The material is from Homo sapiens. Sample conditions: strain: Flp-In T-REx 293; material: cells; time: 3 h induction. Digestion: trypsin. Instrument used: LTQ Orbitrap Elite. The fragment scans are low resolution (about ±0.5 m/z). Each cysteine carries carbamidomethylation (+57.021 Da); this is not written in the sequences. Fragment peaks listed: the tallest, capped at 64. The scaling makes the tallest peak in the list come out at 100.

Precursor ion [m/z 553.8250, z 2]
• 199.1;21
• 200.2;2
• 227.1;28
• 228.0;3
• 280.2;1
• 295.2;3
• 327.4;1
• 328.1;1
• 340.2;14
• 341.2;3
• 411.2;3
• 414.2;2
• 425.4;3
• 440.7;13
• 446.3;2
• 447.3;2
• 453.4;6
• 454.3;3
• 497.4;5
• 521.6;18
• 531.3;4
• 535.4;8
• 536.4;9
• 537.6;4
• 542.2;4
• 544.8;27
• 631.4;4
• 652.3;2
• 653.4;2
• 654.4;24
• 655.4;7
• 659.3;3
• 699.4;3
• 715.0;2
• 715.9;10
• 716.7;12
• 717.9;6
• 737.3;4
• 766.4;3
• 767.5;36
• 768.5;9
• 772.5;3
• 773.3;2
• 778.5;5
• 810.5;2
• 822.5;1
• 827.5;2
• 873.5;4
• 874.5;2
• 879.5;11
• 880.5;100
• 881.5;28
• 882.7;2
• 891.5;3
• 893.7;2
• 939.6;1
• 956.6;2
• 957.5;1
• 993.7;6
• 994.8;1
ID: ILLLNEMEK[Label:2H(4)]
ID confidence: 99%
Molecular formula: C49H83[2H]4N11O15S
Precursor error: -0.0 ppm
Backbone bonds with an ion: 7 of 8
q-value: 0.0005
From protein: Glycogen debranching enzyme (AGL, P35573)
Location: 9-17
Taxon: Homo sapiens
Measured neutral mass: 1105.635 Da
What each peak is:
ion	m/z
a2	199.1
b2	227.1
y2	280.2
b3	340.2
y3	411.2
a4	425.4
y7++	440.7
b4	453.4
y8++	497.4
precursor-H2O++	544.8
y5	654.4
y5 isotope	655.4
y6	767.5
y6 isotope	768.5
b7-NH3	810.5
b7	827.5
y7	880.5
y7 isotope	881.5
b8	956.6
b8 isotope	957.5
y8	993.7
y8 isotope	994.8